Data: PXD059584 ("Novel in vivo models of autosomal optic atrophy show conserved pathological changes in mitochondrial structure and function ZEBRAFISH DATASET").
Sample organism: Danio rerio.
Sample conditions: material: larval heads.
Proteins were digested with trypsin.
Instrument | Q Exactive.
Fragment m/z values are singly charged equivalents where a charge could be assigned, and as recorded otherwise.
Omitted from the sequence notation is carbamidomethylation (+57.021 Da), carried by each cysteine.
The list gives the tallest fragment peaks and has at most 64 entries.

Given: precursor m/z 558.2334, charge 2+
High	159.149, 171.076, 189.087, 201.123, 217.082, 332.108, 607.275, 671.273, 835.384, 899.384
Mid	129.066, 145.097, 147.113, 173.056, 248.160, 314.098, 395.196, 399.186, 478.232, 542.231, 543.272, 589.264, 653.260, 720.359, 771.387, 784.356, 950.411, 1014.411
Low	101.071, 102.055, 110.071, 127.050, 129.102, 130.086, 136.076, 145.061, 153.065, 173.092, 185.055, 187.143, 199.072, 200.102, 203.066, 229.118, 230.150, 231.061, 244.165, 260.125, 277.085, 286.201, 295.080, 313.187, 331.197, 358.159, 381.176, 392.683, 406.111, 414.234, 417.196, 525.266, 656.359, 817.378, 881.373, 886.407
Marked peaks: y1 147.113, y2 248.160, y3 395.196, y4 542.231, y5 671.273, y6 784.356, y6(2+) 392.683, y7 899.384, y8 1014.411, b2 217.082, b3 332.108, y1-H2O 129.102, y1-NH3 130.086, y2-H2O 230.150, y3-CH4SO 331.197, y4-CH4SO 478.232, y5-CH4SO 607.275, y5-H2O 653.260, y6-CH4SO 720.359, y7-CH4SO 835.384, y7-H2O 881.373, y8-CH4SO 950.411, b2-H2O 199.072, b3-H2O 314.098, a2 189.087, internal DI-CO 201.123, internal DD-CO 203.066, internal DI 229.118, internal DD 231.061, internal EM(+15.99) 277.085, internal M(+15.99)M(+15.99) 295.080, internal DIE 358.159, E immonium 102.055
Best hit: TDDIEM(+15.99)M(+15.99)TK
Chance of being right: 0.99
Elemental formula: C43H74N10O20S2 | Theoretical neutral mass: 1114.4522 Da | Share of listed intensity explained: 69% | Bond coverage: 8 of 8 | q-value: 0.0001 | Protein: Amino acid transporter (slc1a2b, A0A8N7UZX7) | Protein positions: 497-505 | Protein's organism: Danio rerio